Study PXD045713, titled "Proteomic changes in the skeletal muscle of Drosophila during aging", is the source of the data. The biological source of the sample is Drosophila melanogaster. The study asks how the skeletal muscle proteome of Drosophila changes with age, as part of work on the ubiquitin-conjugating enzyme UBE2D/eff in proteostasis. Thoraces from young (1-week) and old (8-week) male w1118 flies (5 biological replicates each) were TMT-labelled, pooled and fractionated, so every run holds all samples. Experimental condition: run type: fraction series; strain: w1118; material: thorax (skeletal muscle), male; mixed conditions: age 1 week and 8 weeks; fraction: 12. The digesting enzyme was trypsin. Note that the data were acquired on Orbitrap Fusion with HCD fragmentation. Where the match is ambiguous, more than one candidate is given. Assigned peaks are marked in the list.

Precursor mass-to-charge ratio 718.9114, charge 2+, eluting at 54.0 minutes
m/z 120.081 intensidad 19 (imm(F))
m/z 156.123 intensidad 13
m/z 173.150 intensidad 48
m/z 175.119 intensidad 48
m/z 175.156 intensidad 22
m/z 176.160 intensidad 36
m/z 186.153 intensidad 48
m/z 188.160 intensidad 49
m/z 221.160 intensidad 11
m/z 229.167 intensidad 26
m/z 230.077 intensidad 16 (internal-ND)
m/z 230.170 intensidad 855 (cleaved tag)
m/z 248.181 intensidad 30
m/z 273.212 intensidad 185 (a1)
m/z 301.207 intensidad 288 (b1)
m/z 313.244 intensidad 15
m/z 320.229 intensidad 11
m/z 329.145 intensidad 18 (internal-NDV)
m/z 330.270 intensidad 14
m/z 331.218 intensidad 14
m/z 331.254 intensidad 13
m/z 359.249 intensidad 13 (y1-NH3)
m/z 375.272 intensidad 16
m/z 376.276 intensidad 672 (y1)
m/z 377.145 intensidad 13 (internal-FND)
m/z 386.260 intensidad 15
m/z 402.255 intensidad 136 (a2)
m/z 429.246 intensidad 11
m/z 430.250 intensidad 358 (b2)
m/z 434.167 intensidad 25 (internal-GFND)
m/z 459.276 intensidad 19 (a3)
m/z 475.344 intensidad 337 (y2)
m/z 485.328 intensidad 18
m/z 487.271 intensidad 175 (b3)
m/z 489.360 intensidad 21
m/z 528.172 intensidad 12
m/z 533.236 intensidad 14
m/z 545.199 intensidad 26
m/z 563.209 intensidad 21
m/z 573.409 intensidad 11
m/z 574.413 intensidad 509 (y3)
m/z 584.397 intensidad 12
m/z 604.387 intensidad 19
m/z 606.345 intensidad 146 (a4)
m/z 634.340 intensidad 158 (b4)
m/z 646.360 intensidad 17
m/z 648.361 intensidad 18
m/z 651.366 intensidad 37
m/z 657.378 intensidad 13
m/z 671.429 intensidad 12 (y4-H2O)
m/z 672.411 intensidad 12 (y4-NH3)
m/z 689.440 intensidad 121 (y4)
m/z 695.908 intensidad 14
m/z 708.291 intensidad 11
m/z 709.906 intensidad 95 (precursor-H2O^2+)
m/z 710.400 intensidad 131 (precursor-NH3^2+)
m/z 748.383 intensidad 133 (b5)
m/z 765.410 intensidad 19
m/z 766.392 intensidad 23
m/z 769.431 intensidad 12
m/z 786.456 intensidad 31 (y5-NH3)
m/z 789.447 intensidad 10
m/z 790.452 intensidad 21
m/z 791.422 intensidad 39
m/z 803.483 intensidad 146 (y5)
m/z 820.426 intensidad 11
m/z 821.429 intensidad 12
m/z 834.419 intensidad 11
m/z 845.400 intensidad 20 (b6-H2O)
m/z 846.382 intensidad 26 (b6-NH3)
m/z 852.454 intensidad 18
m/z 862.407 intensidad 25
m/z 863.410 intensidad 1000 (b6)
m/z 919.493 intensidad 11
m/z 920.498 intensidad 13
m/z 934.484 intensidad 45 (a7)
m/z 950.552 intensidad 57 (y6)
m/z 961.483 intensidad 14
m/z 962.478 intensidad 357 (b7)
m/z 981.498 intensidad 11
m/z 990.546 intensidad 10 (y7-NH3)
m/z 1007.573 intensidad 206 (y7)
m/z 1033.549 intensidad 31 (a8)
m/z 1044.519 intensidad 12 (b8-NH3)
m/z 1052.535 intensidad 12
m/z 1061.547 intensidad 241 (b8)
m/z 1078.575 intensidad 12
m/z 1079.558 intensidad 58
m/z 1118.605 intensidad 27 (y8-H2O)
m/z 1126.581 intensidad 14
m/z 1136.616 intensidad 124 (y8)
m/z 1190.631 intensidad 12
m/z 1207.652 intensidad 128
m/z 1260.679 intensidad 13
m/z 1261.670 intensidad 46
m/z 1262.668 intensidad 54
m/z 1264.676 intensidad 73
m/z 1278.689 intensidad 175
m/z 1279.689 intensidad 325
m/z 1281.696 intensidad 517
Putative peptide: [+229.1629]-AEGFNDVVK[+229.1629]
Chance of being right: 99%
Modifications: a TMT 6/10/11-plex tag on the N-terminus and a TMT 6/10/11-plex tag on K9
Calculated monoisotopic mass: 1435.8077 Da
Error: +0.4 ppm
Backbone bonds with an ion: 8 of 8
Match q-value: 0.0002
Source protein: Glutamyl-tRNA(Gln) amidotransferase subunit A, mitochondrial (GatA, Q9VE09)
Organism: Drosophila melanogaster
Precursor neutral mass: 1435.808 Da
Stretches of unproven order: none